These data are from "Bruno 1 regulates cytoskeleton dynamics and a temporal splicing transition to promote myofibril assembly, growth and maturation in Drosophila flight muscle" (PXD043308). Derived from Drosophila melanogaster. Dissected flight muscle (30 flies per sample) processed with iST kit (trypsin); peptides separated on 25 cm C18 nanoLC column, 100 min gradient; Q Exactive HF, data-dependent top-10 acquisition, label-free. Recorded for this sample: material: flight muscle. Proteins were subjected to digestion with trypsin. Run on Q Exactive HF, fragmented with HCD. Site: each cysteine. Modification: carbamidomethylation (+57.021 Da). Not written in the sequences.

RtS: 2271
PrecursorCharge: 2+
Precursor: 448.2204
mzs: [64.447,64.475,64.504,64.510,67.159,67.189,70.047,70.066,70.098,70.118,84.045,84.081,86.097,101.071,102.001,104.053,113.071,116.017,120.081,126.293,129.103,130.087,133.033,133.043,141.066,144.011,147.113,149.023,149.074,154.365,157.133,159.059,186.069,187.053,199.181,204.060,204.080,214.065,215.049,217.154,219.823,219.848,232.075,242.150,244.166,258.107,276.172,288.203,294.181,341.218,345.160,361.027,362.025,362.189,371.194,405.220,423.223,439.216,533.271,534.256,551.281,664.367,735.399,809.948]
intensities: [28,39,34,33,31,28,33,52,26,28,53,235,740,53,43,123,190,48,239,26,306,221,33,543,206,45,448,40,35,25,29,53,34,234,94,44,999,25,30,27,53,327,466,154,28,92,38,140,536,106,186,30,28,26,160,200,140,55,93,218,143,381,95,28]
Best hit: CALQEFK, probability 0.99
Chemical formula: C39H62N10O12S
Theoretical neutral mass: 894.4269 Da
Precursor error: -0.8 ppm
Share of listed intensity explained: 71%
Source protein: Multifunctional fusion protein (P5CDh1, Q8T3P0)
Location: 502-508
Protein's organism: Drosophila melanogaster
Observed mass: 894.426 Da
Residues whose order the peaks leave open: none
Assigned peaks: {"imm. E-H2O": 84.045, "imm. K-NH3": 84.081, "imm. L/I": 86.097, "imm. Q": 101.071, "imm. F": 120.081, "y1-H2O": 129.103, "y1-NH3": 130.087, "a1": 133.043, "y1": 147.113, "a2": 204.080, "b2-H2O": 214.065, "b2": 232.075, "internal LQ": 242.150, "internal QE": 258.107, "y2-H2O": 276.172, "y2": 294.181, "b3": 345.160, "internal LQE": 371.194, "y3": 423.223, "precursor-H2O++": 439.216, "y4-H2O": 533.271, "y4-NH3": 534.256, "y4": 551.281, "y5": 664.367, "y6": 735.399}